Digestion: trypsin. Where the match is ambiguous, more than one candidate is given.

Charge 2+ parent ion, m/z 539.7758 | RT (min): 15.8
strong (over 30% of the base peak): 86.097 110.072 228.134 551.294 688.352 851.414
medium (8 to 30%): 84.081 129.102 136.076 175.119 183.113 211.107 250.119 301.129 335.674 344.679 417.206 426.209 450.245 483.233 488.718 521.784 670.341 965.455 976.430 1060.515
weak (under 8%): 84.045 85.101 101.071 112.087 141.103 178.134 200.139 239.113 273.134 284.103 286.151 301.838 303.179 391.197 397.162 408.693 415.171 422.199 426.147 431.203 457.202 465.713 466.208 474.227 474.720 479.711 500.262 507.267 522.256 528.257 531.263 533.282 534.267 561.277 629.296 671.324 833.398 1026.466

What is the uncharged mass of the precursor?
By the relation M = (m/z − 1.00728) × 2, M is 1077.537 Da.

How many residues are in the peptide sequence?
Number of residues: 8.

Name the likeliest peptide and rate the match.
1. LNYHTFQR, confident

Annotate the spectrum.
551.29 [y4], 688.35 [y5], 86.10 [Imm-L/I], 228.13 [b2], 851.41 [y6], 110.07 [Imm-H], 483.23 [y7++], 450.25 [y3], 344.68 [y5++], 175.12 [y1], 136.08 [Imm-Y], 301.13 [int YH], 335.67 [y5-H2O++], 211.11 [b2-NH3], 417.21 [y6-H2O++], 426.21 [y6++], 965.46 [y7], 670.34 [y5-H2O], 273.13 [int YH-CO], 200.14 [a2], 474.72 [y7-NH3++], 533.28 [y4-H2O], 500.26 [a4], 303.18 [y2], 239.11 [int HT], 474.23 [y7-H2O++], 671.32 [y5-NH3], 528.26 [b4], 531.26 [precursor-NH3++], 391.20 [b3], 286.15 [y2-NH3], 101.07 [Imm-Q], 534.27 [y4-NH3], 84.05 [Imm-Q-NH3], 112.09 [Imm-R-NH3], 415.17 [int NYH], 833.40 [y6-H2O]

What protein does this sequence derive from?
Glutaminase GtaA (SMACR_06286, A0A8S8ZZ04), residues 182 to 189.

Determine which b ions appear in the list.
b2, b3 and b4.

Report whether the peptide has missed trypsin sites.
No missed cleavages.